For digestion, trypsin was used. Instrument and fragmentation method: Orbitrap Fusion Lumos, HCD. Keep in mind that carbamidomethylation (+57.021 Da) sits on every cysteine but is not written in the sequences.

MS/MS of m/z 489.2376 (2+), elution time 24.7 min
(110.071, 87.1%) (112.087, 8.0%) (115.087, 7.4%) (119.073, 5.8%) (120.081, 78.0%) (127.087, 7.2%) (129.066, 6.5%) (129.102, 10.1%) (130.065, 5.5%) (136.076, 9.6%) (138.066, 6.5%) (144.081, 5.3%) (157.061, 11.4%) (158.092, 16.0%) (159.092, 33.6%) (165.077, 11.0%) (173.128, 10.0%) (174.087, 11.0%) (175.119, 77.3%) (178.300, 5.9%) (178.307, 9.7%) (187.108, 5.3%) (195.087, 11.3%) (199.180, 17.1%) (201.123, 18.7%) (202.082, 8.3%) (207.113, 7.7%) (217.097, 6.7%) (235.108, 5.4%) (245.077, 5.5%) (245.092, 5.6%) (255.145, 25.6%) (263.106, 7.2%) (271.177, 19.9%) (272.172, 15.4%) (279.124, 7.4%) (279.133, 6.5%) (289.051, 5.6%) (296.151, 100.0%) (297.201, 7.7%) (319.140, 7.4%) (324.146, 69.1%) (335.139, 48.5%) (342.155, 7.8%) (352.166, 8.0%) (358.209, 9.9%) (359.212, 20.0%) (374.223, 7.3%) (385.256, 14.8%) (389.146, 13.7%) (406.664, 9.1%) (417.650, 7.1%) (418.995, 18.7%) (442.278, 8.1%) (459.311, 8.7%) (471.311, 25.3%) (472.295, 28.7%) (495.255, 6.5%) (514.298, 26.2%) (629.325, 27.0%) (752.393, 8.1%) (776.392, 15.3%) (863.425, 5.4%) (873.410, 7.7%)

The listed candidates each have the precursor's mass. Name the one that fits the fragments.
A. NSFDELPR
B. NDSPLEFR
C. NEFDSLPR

Option: A; peptide: NSFDELPR.

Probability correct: 0.99
Identified fragments: 112.087: immonium R-NH3, 120.081: immonium F, 158.092: y1-NH3, 174.087: a2, 175.119: y1, 202.082: b2, 255.145: y2-NH3, 272.172: y2, 385.256: y3, 514.298: y4, 629.325: y5, 776.392: y6, 863.425: y7